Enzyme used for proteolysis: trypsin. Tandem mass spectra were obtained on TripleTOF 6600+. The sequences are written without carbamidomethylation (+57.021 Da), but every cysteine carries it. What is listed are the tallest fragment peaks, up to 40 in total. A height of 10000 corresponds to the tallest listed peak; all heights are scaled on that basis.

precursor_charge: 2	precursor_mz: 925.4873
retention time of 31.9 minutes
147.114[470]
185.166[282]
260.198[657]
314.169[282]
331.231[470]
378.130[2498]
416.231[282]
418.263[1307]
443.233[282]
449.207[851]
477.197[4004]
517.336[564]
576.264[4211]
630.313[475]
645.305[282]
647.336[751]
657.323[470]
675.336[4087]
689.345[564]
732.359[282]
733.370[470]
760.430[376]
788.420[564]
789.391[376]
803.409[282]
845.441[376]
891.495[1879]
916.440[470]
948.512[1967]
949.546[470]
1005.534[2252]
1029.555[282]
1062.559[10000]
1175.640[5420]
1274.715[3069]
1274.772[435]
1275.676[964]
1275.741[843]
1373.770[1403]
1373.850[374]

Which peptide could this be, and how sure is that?
DFDVVVIGGGPGGYVSAIK (secure, 99%)

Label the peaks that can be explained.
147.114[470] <y1>
185.166[282] <?>
260.198[657] <y2>
314.169[282] <int DVV>
331.231[470] <y3>
378.130[2498] <b3>
416.231[282] <?>
418.263[1307] <y4>
443.233[282] <?>
449.207[851] <?>
477.197[4004] <b4>
517.336[564] <y5>
576.264[4211] <b5>
630.313[475] <?>
645.305[282] <?>
647.336[751] <a6>
657.323[470] <b6-H2O>
675.336[4087] <b6>
689.345[564] <?>
732.359[282] <?>
733.370[470] <?>
760.430[376] <?>
788.420[564] <b7>
789.391[376] <?>
803.409[282] <?>
845.441[376] <b8>
891.495[1879] <y9>
916.440[470] <?>
948.512[1967] <y10>
949.546[470] <?>
1005.534[2252] <y11>
1029.555[282] <?>
1062.559[10000] <y12>
1175.640[5420] <y13>
1274.715[3069] <y14>
1274.772[435] <?>
1275.676[964] <?>
1275.741[843] <?>
1373.770[1403] <y15>
1373.850[374] <?>

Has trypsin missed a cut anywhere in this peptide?
None present.

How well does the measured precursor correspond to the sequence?
Calc. m/z 925.4884, error -1.1 ppm.